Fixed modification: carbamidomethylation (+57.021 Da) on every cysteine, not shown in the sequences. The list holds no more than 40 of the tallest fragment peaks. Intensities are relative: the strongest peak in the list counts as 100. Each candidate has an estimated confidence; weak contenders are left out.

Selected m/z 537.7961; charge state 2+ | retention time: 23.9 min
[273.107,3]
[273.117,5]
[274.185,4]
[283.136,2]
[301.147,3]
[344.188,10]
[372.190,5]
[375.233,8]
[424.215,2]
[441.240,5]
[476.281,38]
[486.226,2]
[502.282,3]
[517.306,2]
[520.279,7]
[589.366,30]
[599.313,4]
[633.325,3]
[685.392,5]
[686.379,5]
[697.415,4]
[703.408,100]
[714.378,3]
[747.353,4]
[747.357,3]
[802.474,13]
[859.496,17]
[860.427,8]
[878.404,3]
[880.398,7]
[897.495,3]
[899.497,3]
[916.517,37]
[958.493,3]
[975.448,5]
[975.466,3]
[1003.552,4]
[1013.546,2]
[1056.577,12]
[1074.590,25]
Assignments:
274.185	y2 +VR
375.233	y3 +T
476.281	y4 +T
589.366	y5 +L
703.408	y6 +N
802.474	y7 +V
859.496	y8 +G
916.517	y9 +G
1003.552	y10 +S
502.282	y10^2+
273.117	b4
372.190	b5 +V
486.226	b6 +N
599.313	b7 +L
685.392	y6-H2O
686.379	y6-NH3
899.497	y9-NH3
1074.590	precursor
301.147	internal SGGV
Candidate: ASGGVNLTTVR
Confidence: almost certain, 99%
PTMs: none; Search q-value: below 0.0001; From protein: Probable nicotinate-nucleotide pyrophosphorylase [carboxylating] (CCNA_03009, A0A0H3CB69); Position in protein: 243-253; Measured neutral mass: 1073.578 Da; Cleavage: one end was not made by the enzyme; Order not fixed by the main ion series: V10-R11

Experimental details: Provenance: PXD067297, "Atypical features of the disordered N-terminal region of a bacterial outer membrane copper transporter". Sample organism: Caulobacter vibrioides NA1000. Sample conditions: strain: NA1000; medium: PYE. For digestion, trypsin was used. The experiment used timsTOF Pro as its mass spectrometer.